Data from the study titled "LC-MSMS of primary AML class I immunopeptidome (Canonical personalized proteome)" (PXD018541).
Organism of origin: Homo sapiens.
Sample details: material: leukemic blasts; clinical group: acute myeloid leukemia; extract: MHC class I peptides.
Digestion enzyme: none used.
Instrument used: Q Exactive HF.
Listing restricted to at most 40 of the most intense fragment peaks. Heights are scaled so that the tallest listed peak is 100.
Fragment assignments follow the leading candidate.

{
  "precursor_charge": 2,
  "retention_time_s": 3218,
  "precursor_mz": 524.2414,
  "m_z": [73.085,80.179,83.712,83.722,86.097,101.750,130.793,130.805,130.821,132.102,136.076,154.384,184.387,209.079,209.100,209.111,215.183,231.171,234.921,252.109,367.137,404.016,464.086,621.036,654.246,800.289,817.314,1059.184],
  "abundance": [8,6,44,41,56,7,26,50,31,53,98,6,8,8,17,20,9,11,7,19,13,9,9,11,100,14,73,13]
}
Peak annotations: 86.10 = imm(L/I); 132.10 = y1+; 136.08 = imm(Y); 231.17 = y2+; 252.11 = b2+; 367.14 = b3+; 654.25 = b6+; 800.29 = b7-NH3+; 817.31 = b7+
Proposed sequence: NHDTGEYVL
ID confidence: 0.99
Mods: none
Calculated mass: 1046.4669 Da
Error: +1.3 ppm
Bonds covered: 5 of 8
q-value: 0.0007
Source protein: ELL-associated factor 1 (EAF1, Q96JC9)
Residues: 91-99
Protein's organism: Homo sapiens
Measured neutral mass: 1046.468 Da